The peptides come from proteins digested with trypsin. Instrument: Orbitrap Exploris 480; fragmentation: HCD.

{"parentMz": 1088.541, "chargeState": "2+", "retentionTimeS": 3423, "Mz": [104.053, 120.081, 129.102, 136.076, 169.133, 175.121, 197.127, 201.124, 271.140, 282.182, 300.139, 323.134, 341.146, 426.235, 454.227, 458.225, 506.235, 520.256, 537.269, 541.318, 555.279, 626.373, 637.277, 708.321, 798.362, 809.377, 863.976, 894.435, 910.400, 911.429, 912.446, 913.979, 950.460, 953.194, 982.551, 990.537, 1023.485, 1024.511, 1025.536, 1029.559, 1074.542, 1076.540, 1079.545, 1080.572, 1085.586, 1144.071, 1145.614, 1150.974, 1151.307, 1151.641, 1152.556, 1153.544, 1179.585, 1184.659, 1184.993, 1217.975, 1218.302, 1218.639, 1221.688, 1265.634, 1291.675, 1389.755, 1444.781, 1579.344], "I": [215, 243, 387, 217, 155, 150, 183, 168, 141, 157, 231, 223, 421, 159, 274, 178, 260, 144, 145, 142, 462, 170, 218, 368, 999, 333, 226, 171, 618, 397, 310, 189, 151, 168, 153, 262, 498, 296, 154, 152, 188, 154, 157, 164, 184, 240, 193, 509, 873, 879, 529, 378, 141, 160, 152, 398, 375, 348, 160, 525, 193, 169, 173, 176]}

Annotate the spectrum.
ion	m/z
y_4	506.24
y_5 +M	637.28
y_6 +A	708.32
y_7 +T	809.38
y_8 +T	910.40
y_9 +I	1023.49
y_10 +E	1152.56
y_11 +L	1265.63
b_3 +[Gln->pyro-Glu]-QTQ	341.15
b_4 +I	454.23
b_5 +T	555.28
b_7 +NE	798.36
b_8 +L	911.43
b_9 +L	1024.51
b_16(2+)	913.98
b_3-18	323.13
b_5-18	537.27
b_8-17	894.44
a_4	426.24
parent-18(2+)	1079.55
internal ITNE	458.23
imm(M)	104.05

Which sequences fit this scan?
[Gln->pyro-Glu]-QTQITNELLEITTAMRAME (prob. 99%)

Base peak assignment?
m/z 798.362 represents b_7, namely the first 7 residues (QTQITNE), charge 1+.

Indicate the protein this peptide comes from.
ATP synthase gamma chain (atpG, B2UNX5), residues 272 to 290.

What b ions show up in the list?
b3, b4, b5, b7, b8, b9 and b16.